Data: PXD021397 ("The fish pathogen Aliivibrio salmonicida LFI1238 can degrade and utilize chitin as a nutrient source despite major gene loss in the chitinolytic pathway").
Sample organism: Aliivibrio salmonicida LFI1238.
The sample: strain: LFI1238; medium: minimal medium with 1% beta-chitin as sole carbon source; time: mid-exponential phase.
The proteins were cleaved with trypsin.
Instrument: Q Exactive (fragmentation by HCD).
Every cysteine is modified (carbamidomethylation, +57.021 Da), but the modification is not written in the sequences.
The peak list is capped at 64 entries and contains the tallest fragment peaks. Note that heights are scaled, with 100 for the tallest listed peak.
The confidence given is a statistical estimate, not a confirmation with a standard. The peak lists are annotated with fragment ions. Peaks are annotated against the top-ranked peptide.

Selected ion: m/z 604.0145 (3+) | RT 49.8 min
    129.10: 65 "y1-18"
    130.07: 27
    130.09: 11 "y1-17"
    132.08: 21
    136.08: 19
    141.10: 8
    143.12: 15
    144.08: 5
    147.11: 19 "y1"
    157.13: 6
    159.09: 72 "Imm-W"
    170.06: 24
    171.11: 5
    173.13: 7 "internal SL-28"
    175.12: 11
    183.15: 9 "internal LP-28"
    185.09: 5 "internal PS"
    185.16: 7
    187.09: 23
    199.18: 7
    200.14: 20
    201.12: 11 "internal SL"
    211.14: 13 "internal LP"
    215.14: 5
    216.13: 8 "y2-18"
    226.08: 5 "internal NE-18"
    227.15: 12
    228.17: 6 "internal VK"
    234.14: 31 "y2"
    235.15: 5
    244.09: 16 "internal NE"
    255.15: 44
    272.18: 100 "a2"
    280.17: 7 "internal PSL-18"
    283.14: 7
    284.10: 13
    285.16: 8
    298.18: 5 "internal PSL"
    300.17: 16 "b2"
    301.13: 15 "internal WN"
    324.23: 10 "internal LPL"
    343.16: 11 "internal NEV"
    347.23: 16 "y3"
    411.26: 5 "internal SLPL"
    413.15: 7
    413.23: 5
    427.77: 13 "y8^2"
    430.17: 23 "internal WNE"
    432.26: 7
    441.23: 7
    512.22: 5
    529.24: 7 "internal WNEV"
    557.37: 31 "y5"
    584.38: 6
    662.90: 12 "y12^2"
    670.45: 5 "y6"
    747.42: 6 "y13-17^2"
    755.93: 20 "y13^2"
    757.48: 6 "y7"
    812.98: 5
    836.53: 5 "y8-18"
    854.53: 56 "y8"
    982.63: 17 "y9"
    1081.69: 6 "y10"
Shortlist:
- WIWNEVKPSLPLLSK | confident, 99%
Precursor error: +1.5 ppm
Intensity explained: 67%
Cleavages seen: 11 of 14
From protein: 6-carboxy-5,6,7,8-tetrahydropterin synthase (VSAL_I1330, B6EKD1)
Residues: 90-104
Species: Aliivibrio salmonicida
Precursor neutral mass: 1809.022 Da
Stretches of unproven order: W1-I2, N4-E5, P11-L12